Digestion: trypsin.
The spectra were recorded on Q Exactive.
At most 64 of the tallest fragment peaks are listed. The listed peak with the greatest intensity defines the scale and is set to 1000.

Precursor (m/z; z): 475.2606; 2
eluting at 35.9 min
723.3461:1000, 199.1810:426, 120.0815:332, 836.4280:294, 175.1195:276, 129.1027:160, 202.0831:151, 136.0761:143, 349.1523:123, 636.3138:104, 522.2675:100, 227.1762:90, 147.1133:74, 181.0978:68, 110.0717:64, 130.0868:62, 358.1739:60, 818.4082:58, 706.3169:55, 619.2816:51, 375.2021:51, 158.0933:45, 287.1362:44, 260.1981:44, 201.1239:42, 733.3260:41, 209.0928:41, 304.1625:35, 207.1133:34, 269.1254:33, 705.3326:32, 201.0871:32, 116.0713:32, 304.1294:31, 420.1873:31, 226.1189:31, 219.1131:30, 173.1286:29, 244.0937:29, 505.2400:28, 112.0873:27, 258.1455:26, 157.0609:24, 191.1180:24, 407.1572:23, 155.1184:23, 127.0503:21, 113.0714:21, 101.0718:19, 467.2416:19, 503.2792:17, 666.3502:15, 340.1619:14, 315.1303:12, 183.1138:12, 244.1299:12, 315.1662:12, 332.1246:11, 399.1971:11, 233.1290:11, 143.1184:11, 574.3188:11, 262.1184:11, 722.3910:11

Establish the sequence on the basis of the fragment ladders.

Precursor (2+) at m/z 475.2606: neutral mass 948.507 Da.

y series, read from the C-terminus, beginning at water plus a proton (19.018):
y1 175.1195: +156.1017 = R
y2 304.1625: +129.0430 = E
y3 375.2021: +71.0396 = A
y4 522.2675: +147.0654 = F
y5 636.3138: +114.0463 = N
y6 723.3461: +87.0323 = S
y7 836.4280: +113.0819 = L/I
Whole peptide (MH+) minus the last y ion: 113.09 = L/I

ILSNFAER matches; calculated mass 948.503 Da. Caveat: nothing in these steps tells L from I.

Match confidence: 0.99
Ions assigned:
mz,ion
112.0873,imm R-NH3
120.0815,imm F
158.0933,y1-NH3
173.1286,internal-LS-CO
175.1195,y1
183.1138,internal-LS-H2O
191.1180,internal-FA-CO
199.1810,a2
201.0871,internal-AE
201.1239,internal-LS
202.0831,internal-SN
219.1131,internal-FA
227.1762,b2
262.1184,internal-NF
287.1362,y2-NH3
304.1625,y2
315.1662,internal-LSN
349.1523,internal-SNF
358.1739,y3-NH3
375.2021,y3
420.1873,internal-SNFA
505.2400,y4-NH3
522.2675,y4
619.2816,y5-NH3
636.3138,y5
705.3326,y6-H2O
706.3169,y6-NH3
723.3461,y6
836.4280,y7